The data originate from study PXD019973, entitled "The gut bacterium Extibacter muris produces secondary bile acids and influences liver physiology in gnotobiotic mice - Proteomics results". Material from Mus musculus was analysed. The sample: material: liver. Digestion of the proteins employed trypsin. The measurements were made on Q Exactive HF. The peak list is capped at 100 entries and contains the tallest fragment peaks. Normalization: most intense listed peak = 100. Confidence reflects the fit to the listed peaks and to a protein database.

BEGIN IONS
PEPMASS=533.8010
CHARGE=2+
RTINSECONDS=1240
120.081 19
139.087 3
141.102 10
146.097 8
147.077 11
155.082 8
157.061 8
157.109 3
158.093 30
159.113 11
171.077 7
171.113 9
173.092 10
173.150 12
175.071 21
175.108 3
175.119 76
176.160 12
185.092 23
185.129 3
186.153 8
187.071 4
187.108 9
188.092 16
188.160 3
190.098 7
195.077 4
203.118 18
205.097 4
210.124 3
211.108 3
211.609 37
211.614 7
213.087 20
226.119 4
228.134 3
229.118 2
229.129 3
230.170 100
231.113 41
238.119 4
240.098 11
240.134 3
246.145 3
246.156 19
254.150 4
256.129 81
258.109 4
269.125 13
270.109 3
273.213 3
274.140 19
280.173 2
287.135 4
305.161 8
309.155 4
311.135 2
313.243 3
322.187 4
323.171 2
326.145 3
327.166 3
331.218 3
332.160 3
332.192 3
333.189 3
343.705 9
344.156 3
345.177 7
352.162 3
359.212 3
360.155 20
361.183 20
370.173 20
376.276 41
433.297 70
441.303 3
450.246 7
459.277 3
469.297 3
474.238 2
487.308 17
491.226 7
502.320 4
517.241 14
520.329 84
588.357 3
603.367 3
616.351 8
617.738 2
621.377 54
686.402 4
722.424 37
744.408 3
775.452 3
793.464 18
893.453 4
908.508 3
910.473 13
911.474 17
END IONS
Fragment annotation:
mz,ion
147.077,a2
157.061,b2-H2O
175.071,b2
230.170,intact tag
246.145,a3
256.129,b3-H2O
274.140,b3
327.166,b4-H2O
345.177,b4
376.276,y1
433.297,y2
502.320,y3-H2O
520.329,y3
603.367,y4-H2O
621.377,y4
722.424,y5
775.452,y6-H2O
793.464,y6
Proposed peptide: SSVATTSGK[+229.1629]
Assignment confidence: 0.99
PTMs: a TMT 6/10/11-plex tag on K9 | Formula: C41[13C]4H80N11[15N]O17 | Monoisotopic mass: 1065.5869 Da | Explained intensity: 43% | Cleavages seen: 7 of 8 | Neutral mass: 1065.587 Da | Stretches of unproven order: none